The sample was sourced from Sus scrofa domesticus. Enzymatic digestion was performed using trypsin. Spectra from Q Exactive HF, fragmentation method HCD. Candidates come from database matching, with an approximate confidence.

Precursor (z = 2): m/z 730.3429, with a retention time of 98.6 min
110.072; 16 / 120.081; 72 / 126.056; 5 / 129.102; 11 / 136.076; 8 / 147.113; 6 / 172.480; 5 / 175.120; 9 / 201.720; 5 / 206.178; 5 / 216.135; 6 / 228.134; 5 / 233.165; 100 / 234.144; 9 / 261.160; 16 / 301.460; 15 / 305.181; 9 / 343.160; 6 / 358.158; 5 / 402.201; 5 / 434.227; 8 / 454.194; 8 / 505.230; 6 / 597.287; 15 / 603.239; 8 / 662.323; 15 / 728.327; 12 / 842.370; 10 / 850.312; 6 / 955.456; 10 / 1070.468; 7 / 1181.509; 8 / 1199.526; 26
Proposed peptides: {"FIEDLNMYEASK": "confident"}
PTMs: none
Calculated mass: 1458.6701 Da
Precursor mass error: +0.8 ppm
Intensity explained: 76%
Bonds covered: 9 of 11
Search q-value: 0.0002
Neutral mass: 1458.671 Da
Stretches of unproven order: F1-I2, E3-D4
Explained peaks: 147.113 y1, 234.144 y2, 305.181 y3, 434.227 y4, 597.287 y5, 728.327 y6, 842.370 y7, 955.456 y8, 1199.526 y10, 261.160 b2, 505.230 b4, 129.102 y1-H2O, 216.135 y2-H2O, 1181.509 y10-H2O, 233.165 a2, 228.134 internal LN, 343.160 internal DLN, 358.158 internal IED, 120.081 imm. F, 136.076 imm. Y